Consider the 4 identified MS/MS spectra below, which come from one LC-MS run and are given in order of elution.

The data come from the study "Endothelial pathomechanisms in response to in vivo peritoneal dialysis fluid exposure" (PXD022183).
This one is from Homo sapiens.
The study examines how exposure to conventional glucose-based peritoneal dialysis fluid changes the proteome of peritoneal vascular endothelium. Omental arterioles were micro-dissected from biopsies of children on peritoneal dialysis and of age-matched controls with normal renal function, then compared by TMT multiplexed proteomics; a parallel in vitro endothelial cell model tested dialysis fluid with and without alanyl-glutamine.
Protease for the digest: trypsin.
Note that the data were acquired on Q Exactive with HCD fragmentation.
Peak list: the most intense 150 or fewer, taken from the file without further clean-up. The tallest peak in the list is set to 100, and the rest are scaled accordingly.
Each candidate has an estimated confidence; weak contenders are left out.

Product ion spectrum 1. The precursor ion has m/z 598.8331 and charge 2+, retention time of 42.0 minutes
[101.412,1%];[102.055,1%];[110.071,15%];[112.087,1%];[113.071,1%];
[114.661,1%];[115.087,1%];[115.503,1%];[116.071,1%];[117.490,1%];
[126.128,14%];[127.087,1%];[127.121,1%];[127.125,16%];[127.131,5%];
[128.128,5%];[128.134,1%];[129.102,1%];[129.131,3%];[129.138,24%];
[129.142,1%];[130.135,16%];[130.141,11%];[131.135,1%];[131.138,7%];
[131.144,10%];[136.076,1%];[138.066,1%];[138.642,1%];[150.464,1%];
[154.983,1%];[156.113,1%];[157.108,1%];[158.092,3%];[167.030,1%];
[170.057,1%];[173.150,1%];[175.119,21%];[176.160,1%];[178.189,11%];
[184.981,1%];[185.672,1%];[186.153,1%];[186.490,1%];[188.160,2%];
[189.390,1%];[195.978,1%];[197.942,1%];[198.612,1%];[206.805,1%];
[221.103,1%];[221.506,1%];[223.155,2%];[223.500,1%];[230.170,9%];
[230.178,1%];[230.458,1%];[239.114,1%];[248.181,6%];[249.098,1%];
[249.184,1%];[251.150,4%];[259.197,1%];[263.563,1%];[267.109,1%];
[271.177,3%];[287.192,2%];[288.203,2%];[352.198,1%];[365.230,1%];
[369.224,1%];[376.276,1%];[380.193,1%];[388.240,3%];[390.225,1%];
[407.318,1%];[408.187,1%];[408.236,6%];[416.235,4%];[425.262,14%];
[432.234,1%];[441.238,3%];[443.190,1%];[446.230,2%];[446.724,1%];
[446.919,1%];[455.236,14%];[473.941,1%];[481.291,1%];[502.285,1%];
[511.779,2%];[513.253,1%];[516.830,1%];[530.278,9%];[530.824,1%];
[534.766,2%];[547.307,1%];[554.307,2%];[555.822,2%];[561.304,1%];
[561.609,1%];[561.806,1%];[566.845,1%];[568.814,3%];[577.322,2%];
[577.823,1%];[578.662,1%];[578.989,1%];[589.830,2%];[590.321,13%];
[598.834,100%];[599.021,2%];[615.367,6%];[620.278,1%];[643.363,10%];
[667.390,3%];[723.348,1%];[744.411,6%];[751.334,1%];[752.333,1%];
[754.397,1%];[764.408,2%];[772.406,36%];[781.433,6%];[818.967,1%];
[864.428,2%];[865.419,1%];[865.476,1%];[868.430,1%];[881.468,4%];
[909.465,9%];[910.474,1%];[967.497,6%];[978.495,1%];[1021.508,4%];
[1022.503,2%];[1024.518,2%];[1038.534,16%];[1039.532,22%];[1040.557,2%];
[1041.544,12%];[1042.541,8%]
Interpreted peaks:
175.12	y1 +R
288.20	y2 +L
425.26	y3 +H
554.31	y4 +E
667.39	y5 +L
781.43	y6 +N
287.19	b1 +(tmt)-G
416.24	b2 +E
530.28	b3 +N
643.36	b4 +L
772.41	b5 +E
909.47	b6 +H
455.24	b6 2+
511.78	b7 2+ +L
157.11	y1-H2O
158.09	y1-NH3
271.18	y2-NH3
408.24	y3-NH3
764.41	y6-NH3
513.25	b3-NH3
754.40	b5-H2O
446.23	b6-H2O 2+
446.72	b6-NH3 2+
259.20	a1
388.24	a2
502.29	a3
615.37	a4
744.41	a5
881.47	a6
589.83	p-H2O 2+
590.32	p-NH3 2+
598.83	p 2+
223.16	internal-HL-CO
239.11	internal-EH-CO
249.10	internal-EH-H2O
251.15	internal-HL
267.11	internal-EH
380.19	internal-LEH
102.06	immonium E
110.07	immonium H
112.09	immonium R-NH3
230.17	intact tag
126.13	reporter
127.12	reporter
127.13	reporter
127.13	reporter
128.13	reporter
128.13	reporter
129.13	reporter
129.14	reporter
129.14	reporter
130.14	reporter
130.14	reporter
131.14	reporter
131.14	reporter
131.14	reporter
910.47	b6 13C
Putative peptide: (tmt)-GENLEHLR
Match probability: 99%

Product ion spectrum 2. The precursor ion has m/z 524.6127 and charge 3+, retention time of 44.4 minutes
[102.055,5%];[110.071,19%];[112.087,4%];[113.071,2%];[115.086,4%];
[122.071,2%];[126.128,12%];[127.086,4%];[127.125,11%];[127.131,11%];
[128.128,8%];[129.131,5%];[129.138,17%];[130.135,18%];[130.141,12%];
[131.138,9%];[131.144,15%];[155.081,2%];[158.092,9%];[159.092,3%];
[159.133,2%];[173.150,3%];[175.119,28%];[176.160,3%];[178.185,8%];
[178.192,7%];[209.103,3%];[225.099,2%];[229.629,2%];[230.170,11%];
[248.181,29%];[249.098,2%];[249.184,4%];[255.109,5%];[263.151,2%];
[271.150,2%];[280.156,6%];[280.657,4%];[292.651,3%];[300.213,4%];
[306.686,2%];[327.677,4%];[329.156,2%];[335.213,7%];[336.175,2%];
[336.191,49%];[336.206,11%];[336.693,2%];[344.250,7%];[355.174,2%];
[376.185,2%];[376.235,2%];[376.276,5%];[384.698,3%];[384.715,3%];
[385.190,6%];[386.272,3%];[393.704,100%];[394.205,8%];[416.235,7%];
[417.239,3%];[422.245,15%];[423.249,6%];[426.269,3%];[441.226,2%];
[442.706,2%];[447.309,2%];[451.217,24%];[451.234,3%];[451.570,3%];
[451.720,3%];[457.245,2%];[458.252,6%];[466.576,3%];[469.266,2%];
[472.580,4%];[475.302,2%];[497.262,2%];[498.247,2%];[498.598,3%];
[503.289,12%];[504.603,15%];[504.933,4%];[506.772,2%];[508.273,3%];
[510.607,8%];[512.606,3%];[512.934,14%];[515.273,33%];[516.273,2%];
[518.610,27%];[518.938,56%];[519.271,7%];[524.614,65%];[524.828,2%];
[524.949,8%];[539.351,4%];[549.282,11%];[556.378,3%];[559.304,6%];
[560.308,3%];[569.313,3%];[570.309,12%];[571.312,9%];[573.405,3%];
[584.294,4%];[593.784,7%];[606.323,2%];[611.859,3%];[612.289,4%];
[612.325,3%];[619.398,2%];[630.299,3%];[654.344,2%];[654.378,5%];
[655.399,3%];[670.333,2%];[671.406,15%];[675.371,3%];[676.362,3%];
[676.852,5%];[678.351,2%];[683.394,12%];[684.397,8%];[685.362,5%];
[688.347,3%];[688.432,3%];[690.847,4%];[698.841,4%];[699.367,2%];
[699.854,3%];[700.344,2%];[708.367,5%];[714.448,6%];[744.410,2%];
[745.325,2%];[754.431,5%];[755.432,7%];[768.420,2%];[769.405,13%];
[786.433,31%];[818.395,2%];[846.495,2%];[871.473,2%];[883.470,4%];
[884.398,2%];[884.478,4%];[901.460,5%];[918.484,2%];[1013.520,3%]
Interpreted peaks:
175.12	y1 +R
458.25	y3 +PW
229.63	y3 2+
515.27	y4 +G
336.19	y5 2+ +R
393.70	y6 2+ +D
451.22	y7 2+ +D
593.78	y10 2+ +GLD
386.27	b1 +(tmt)-R
556.38	b3 +GL
671.41	b4 +D
336.21	b4 2+
786.43	b5 +D
901.46	b6 +D
451.23	b6 2+
606.32	b9 2+ +RGP
699.37	b10 2+ +W
158.09	y1-NH3
441.23	y3-NH3
497.26	y4-H2O
498.25	y4-NH3
654.34	y5-NH3
327.68	y5-NH3 2+
384.70	y6-H2O 2+
385.19	y6-NH3 2+
884.40	y7-NH3
442.71	y7-NH3 2+
426.27	b2-NH3
539.35	b3-NH3
654.38	b4-NH3
768.42	b5-H2O
769.41	b5-NH3
384.72	b5-H2O 2+
549.28	b8-NH3 2+
690.85	b10-NH3 2+
518.61	p-H2O 3+
518.94	p-NH3 3+
524.61	p 3+
127.09	internal-GP-CO
155.08	internal-GP
329.16	internal-DRG
112.09	immonium R-NH3
159.09	immonium W
230.17	intact tag
126.13	reporter
127.13	reporter
127.13	reporter
128.13	reporter
129.13	reporter
129.14	reporter
130.14	reporter
130.14	reporter
131.14	reporter
131.14	reporter
336.69	y5 2+ 13C
394.21	y6 2+ 13C
451.72	y7 2+ 13C
516.27	y4 13C
519.27	p-NH3 3+ 13C
524.95	p 3+ 13C
Putative peptide: (tmt)-RGLDDDRGPWR
Match probability: 99%

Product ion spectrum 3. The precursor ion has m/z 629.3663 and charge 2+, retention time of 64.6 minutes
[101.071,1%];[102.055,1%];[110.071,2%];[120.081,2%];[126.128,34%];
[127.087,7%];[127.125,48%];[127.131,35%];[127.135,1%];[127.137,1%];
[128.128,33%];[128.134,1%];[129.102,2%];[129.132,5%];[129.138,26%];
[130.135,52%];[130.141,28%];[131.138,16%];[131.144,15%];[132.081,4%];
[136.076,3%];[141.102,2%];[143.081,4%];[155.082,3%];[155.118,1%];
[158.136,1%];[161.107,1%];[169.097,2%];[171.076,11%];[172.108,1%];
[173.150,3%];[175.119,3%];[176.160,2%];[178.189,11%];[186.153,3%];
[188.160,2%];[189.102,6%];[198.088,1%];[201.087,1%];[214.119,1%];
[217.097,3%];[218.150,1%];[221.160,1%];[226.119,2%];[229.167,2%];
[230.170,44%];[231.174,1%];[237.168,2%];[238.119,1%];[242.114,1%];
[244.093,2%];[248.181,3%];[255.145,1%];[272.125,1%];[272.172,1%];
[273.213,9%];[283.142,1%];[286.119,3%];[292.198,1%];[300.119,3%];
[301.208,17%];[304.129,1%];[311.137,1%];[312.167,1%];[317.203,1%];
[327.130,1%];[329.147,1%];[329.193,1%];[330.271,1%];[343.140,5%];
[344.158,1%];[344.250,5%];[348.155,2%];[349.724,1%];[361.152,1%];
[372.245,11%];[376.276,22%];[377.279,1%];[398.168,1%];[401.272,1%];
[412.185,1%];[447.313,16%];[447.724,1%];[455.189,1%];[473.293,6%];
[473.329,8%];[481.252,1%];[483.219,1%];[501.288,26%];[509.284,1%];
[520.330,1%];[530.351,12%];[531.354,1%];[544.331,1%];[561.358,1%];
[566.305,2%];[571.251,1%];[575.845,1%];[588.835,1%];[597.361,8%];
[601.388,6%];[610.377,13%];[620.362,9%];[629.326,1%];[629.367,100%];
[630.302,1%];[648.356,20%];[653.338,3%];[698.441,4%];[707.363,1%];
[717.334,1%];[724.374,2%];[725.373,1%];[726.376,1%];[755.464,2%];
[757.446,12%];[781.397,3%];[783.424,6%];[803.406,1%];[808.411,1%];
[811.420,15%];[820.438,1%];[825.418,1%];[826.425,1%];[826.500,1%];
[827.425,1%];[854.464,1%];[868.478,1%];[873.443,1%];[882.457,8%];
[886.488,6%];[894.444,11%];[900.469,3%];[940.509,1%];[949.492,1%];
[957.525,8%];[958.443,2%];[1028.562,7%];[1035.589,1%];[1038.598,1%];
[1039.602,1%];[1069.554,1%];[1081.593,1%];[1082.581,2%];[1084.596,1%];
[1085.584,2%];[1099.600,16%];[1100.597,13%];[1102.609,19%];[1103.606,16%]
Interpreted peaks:
376.28	y1 +K(tmt)
447.31	y2 +A
610.38	y3 +Y
757.45	y4 +F
886.49	y5 +E
957.53	y6 +A
301.21	b1 +(tmt)-A
372.25	b2 +A
501.29	b3 +E
648.36	b4 +F
811.42	b5 +Y
882.46	b6 +A
868.48	y5-H2O
273.21	a1
344.25	a2
473.29	a3
783.42	a5
854.46	a6
620.36	p-H2O 2+
629.37	p 2+
201.09	internal-AE
283.14	internal-FY-CO
311.14	internal-FY
348.16	internal-AEF
102.06	immonium E
120.08	immonium F
136.08	immonium Y
230.17	intact tag
126.13	reporter
127.13	reporter
127.13	reporter
127.14	reporter
127.14	reporter
128.13	reporter
128.13	reporter
129.13	reporter
129.14	reporter
130.14	reporter
130.14	reporter
131.14	reporter
131.14	reporter
231.17	intact tag 13C
377.28	y1 13C
Putative peptide: (tmt)-AAEFYAK(tmt)
Match probability: 99%

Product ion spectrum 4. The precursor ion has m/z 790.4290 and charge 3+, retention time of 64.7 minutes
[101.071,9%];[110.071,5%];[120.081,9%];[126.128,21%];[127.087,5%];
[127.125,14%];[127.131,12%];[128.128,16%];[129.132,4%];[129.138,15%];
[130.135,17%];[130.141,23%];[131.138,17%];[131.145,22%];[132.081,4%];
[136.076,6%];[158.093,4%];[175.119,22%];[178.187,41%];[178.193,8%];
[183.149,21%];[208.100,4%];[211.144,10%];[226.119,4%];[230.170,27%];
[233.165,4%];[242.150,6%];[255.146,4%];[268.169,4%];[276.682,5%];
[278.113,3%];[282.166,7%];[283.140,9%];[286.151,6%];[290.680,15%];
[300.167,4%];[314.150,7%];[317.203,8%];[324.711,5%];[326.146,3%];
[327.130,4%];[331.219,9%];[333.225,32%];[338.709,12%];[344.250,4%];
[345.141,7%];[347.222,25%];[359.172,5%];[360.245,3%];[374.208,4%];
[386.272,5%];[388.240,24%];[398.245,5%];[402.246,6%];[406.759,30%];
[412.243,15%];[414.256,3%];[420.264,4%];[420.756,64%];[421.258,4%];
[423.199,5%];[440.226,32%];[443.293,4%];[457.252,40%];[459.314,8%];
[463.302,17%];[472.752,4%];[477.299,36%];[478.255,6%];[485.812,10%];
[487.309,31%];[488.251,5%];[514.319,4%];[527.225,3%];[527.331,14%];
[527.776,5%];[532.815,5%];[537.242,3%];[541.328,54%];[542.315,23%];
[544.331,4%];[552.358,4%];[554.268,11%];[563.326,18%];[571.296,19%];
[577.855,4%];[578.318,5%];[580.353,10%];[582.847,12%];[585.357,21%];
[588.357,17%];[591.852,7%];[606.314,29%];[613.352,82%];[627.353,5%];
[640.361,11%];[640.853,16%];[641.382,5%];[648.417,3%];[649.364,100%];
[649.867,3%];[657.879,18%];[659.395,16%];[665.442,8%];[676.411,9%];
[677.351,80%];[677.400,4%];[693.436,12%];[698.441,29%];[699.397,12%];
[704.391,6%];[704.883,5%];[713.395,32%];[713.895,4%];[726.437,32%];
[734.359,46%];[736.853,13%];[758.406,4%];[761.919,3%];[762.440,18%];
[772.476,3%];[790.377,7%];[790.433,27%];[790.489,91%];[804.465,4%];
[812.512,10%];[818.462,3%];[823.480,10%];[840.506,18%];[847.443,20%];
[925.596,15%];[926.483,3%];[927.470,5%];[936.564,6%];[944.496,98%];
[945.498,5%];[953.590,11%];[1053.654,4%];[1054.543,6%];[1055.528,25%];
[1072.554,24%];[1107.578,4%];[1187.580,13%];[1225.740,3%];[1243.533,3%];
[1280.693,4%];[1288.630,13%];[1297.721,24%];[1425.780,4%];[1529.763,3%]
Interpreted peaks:
175.12	y1 +R
457.25	y4 +PGQ
571.30	y5 +N
286.15	y5 2+
734.36	y6 +Y
847.44	y7 +I
944.50	y8 +P
472.75	y8 2+
1072.55	y9 +Q
1187.58	y10 +D
1288.63	y11 +T
1529.76	y13 +LQ
386.27	b1 +(tmt)-R
443.29	b2 +G
580.35	b3 +H
290.68	b3 2+
693.44	b4 +L
347.22	b4 2+
840.51	b5 +F
420.76	b5 2+
953.59	b6 +L
477.30	b6 2+
541.33	b7 2+ +Q
591.85	b8 2+ +T
1297.72	b9 +D
649.36	b9 2+
1425.78	b10 +Q
713.40	b10 2+
761.92	b11 2+ +P
818.46	b12 2+ +I
158.09	y1-NH3
440.23	y4-NH3
554.27	y5-NH3
359.17	y6-NH3 2+
927.47	y8-NH3
1055.53	y9-NH3
563.33	b3-NH3
282.17	b3-NH3 2+
676.41	b4-NH3
338.71	b4-NH3 2+
823.48	b5-NH3
412.24	b5-NH3 2+
936.56	b6-NH3
532.82	b7-NH3 2+
582.85	b8-H2O 2+
1280.69	b9-NH3
640.36	b9-H2O 2+
640.85	b9-NH3 2+
704.39	b10-H2O 2+
704.88	b10-NH3 2+
552.36	a3
665.44	a4
812.51	a5
925.60	a6
790.43	p 3+
183.15	internal-PI-CO
211.14	internal-PI
226.12	internal-QP
242.15	internal-LQ
278.11	internal-YN
283.14	internal-PGQ
327.13	internal-QTD-H2O
345.14	internal-QTD
374.21	internal-PIY
488.25	internal-PIYN
101.07	immonium Q
110.07	immonium H
120.08	immonium F
136.08	immonium Y
230.17	intact tag
126.13	reporter
127.13	reporter
127.13	reporter
128.13	reporter
129.13	reporter
129.14	reporter
130.14	reporter
130.14	reporter
131.14	reporter
131.15	reporter
421.26	b5 2+ 13C
649.87	b9 2+ 13C
713.90	b10 2+ 13C
945.50	y8 13C
Putative peptide: (tmt)-RGHLFLQTDQPIYNPGQR
Match probability: 99%